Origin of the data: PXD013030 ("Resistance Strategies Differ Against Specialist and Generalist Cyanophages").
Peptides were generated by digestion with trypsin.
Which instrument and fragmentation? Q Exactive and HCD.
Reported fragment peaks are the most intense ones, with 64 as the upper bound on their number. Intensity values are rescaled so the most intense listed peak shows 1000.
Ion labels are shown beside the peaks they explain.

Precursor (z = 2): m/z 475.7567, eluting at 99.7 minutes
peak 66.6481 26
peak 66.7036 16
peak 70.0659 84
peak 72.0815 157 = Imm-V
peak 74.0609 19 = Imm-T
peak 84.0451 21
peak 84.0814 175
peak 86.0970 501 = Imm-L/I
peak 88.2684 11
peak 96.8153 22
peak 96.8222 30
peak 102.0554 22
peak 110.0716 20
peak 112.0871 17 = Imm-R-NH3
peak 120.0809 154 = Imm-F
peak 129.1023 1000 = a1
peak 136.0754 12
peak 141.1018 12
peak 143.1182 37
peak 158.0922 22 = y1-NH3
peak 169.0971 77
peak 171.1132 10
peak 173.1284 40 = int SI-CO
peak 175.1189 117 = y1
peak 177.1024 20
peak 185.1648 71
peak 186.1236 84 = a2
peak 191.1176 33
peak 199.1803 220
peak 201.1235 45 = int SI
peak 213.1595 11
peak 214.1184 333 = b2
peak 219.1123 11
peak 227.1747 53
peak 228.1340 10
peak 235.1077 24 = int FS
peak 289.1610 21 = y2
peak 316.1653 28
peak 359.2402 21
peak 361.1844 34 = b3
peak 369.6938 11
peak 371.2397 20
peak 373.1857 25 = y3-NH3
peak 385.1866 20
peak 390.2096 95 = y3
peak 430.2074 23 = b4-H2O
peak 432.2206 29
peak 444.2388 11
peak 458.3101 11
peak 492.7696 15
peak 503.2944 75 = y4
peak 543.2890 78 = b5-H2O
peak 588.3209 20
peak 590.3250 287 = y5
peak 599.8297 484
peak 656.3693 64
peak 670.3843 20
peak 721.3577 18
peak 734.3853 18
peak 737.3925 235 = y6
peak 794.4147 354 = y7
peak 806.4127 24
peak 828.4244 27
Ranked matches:
- [Carbamidomethyl]-VGFSITNR - probable
Elemental formula: C41H67N13O13
Theoretical neutral mass: 949.4981 Da
Explained intensity: 67%
Residues whose order the peaks leave open: none